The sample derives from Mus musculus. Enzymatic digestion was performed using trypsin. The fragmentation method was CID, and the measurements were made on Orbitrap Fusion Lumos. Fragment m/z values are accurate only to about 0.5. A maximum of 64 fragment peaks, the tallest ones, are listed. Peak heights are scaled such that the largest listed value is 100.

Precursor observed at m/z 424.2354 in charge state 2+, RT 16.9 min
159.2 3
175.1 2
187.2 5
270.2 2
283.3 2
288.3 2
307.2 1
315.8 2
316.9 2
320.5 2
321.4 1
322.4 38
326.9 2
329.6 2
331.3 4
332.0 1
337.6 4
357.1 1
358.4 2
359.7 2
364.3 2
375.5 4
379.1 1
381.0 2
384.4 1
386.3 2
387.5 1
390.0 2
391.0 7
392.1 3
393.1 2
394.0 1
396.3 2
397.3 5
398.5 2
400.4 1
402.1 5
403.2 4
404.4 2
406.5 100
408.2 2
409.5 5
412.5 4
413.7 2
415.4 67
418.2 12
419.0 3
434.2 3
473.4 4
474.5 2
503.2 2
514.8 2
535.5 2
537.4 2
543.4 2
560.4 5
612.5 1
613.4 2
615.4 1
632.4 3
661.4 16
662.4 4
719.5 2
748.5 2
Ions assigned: y4 = 473.4, y6 +TS = 661.4, y6 2+ = 331.3, b2 +VS = 187.2, y6-H2O 2+ = 322.4, a2 = 159.2, precursor-H2O 2+ = 415.4, y4 iso1 = 474.5, y6 iso1 = 662.4
Proposed peptide: VSTSGQIR (98%)
PTMs: none | Molecular formula: C34H62N12O13 | Monoisotopic mass: 846.4559 Da | Error: +0.4 ppm | Backbone bonds with an ion: 2 of 7 | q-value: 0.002 | Precursor neutral mass: 846.456 Da